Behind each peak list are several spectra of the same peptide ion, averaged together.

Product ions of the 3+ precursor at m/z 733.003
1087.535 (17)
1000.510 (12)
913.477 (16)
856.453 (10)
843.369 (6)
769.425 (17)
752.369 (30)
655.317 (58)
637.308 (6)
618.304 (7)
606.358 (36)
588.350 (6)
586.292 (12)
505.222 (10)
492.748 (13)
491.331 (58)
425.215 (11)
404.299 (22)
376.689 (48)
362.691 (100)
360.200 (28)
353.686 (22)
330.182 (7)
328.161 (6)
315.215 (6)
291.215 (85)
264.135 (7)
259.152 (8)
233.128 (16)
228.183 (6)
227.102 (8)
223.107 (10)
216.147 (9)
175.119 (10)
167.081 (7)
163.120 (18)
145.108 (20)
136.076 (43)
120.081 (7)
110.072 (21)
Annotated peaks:
y1 +K[+144.1021]	291.22
y2 +I	404.30
y3 +S	491.33
y4 +D	606.36
y5 +Y	769.43
y6 +S	856.45
y7 +G	913.48
y8 +S	1000.51
y9 +S	1087.54
b1 +[+144.1021]-N	259.15
b2 +T	360.20
b4 +PE	586.29
y4-H2O	588.35
b5-H3PO4	655.32
b6-H3PO4	752.37
int(PE)	227.10
imm. Y	136.08
intact tag	145.11
Possible identities:
1. [+144.1021]-NTPES[+79.9663]PPYSSGSYDSIK[+144.1021] (almost certain)
PTMs: an iTRAQ 4-plex tag on the N-terminus, phosphorylation on S5 and an iTRAQ 4-plex tag on K17
Formula: C87[13C]6H142N21[15N]2O36P
Theoretical neutral mass: 2195.9867 Da
Share of listed intensity explained: 58%
Species: Mus musculus
Order not shown by the fragments: P3-E4, S5-Y8

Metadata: The sample is from Mus musculus. Method used for fragmentation: HCD.